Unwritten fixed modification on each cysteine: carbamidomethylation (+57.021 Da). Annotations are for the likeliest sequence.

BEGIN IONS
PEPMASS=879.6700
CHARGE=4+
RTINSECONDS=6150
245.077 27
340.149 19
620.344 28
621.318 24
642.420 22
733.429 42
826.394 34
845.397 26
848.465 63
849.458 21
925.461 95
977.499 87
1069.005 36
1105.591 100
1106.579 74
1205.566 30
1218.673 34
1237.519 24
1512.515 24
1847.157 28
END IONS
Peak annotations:
245.08,b2
340.15,b3-H2O
620.34,y5
733.43,y6
826.39,b7-H2O
848.47,y7
925.46,b8-H2O
977.50,y8
1105.59,y9
1218.67,y10
Putative peptide: EDIQKETVYCLNDDDETEVLKEDIIQGFR via the M+1 peak
Reliability: 80%
Also possible: EDIQKETVYCLN[+0.9840]DDDETEVLKEDIIQGFR [10%]
Either deamidation, or the instrument picked a heavier isotope.
Protein's organism: Homo sapiens

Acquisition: The sample was sourced from Homo sapiens. Sample conditions: material: cultured cells; fraction: HILIC fraction 12. Digested with trypsin. The fragments were produced by HCD.